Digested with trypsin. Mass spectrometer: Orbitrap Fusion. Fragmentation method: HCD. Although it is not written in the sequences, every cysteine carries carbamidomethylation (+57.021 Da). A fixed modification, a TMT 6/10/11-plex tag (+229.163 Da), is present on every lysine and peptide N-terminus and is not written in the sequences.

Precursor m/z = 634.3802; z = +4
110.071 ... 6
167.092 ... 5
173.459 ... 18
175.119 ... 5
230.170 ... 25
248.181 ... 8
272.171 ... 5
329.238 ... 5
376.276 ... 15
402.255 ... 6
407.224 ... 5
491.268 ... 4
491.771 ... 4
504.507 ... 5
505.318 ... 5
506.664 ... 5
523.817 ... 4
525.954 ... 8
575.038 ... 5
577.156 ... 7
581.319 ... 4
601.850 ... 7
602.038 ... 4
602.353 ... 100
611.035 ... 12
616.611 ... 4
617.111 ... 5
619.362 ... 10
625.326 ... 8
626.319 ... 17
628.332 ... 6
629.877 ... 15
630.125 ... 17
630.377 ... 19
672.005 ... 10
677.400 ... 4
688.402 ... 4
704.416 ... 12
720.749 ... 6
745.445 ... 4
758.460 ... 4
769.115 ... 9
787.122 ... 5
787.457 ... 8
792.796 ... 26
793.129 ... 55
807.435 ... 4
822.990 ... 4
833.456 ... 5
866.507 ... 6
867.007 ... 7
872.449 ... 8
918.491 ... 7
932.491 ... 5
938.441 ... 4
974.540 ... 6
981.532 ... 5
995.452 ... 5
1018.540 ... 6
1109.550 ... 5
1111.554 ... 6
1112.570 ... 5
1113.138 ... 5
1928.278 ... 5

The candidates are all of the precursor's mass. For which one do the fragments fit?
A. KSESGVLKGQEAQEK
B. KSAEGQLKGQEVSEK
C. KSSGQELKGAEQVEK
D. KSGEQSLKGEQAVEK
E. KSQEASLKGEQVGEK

A, namely KSESGVLKGQEAQEK. Matched b and y fragment ions: 13 for A, 4 for B, 4 for C, 5 for D and 6 for E.

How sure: confident
Explained peaks: 230.17 whole tag; 376.28 y_1; 402.26 b_3++; 505.32 y_2; 523.82 b_6++; 611.04 b_11+++; 629.88 prec-H2O++++; 630.13 prec-NH3++++; 630.38 prec-NH3++++ iso1; 677.40 b_13+++; 688.40 y_8++; 704.42 y_4; 822.99 y_11++; 833.46 y_5; 866.51 y_12++; 867.01 y_12++ iso1; 974.54 y_14++; 1018.54 y_7